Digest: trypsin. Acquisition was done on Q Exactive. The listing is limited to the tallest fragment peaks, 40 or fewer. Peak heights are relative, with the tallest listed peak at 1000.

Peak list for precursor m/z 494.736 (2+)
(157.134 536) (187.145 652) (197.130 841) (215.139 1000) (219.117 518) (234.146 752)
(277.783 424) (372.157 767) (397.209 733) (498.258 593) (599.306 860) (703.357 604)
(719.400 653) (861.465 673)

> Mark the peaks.
y2 +SK = 234.15 | y3 +Y = 397.21 | y4 +T = 498.26 | y5 +T = 599.31 | b3-H2O = 372.16 | a2 = 215.14

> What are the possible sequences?
1. ELM(+15.99)TTYSK, very high, 99%

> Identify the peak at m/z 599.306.
That's y5 at m/z 599.306, in other words the last 5 residues (TTYSK), charge 1+.